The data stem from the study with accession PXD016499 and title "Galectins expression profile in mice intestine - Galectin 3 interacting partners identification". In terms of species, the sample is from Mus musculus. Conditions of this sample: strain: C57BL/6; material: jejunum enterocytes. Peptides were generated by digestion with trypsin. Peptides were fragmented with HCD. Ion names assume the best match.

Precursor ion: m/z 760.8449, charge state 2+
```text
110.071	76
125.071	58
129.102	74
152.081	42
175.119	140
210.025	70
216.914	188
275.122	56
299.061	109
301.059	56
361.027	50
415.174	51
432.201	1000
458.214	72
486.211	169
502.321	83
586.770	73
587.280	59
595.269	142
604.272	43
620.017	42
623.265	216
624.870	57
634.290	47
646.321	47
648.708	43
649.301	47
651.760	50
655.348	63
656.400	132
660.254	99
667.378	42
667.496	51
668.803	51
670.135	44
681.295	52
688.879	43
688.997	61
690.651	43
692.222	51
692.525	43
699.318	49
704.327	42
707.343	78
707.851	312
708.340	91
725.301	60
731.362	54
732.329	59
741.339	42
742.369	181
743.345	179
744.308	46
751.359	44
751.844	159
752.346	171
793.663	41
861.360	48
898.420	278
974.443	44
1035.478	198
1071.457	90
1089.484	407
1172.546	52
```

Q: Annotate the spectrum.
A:
175.119 y1
432.201 y3
898.420 y7
1035.478 y8
1172.546 y9
586.770 y9²⁺
732.329 y12²⁺
486.211 b5
623.265 b6
861.360 b8
974.443 b9
1089.484 b10
415.174 y3-NH3
743.345 y6-H2O
1071.457 b10-H2O
458.214 a5
595.269 a6
751.844 parent-H2O²⁺
275.122 HH internal
110.071 imm H
752.346 parent-H2O²⁺ 13C

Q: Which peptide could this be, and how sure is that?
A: GAGYHHHTLDPC[Carbamidomethyl]R
Match probability: 99%

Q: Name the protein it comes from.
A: Desmocollin-2 (Dsc2, P55292), residues 799 to 811.